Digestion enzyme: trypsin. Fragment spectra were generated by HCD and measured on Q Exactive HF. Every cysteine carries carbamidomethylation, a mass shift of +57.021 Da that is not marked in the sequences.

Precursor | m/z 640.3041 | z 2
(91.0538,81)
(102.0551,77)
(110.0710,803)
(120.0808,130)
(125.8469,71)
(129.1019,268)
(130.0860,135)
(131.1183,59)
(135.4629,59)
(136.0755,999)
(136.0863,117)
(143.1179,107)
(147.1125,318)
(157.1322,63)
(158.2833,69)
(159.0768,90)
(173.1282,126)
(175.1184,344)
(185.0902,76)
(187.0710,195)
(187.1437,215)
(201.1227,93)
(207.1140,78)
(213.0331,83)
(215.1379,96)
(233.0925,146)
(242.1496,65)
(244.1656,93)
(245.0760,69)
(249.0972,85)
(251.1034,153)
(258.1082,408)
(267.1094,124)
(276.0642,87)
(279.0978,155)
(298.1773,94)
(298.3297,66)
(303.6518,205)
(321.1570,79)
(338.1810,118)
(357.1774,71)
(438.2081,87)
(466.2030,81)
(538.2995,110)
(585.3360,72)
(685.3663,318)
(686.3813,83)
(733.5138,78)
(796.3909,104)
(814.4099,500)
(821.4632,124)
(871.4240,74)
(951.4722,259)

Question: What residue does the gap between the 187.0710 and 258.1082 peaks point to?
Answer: Taking the difference yields 71.0372, in agreement with alanine (A), residue mass 71.0371.

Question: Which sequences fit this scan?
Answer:
  ADAAHEFTVYR (99%)

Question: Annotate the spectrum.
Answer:
102.0551: E immonium
110.0710: H immonium
120.0808: F immonium
136.0755: Y immonium
159.0768: a2
173.1282: TV-CO internal
175.1184: y1
187.0710: b2
201.1227: TV internal
249.0972: HE-H2O internal
258.1082: b3
267.1094: HE internal
321.1570: y2-NH3
338.1810: y2
438.2081: a5
466.2030: b5
538.2995: y4
685.3663: y5
796.3909: y6-H2O
814.4099: y6
951.4722: y7

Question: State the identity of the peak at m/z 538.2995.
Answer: m/z 538.2995 is labelled y4, which refers to the last 4 residues (TVYR), charge 1+.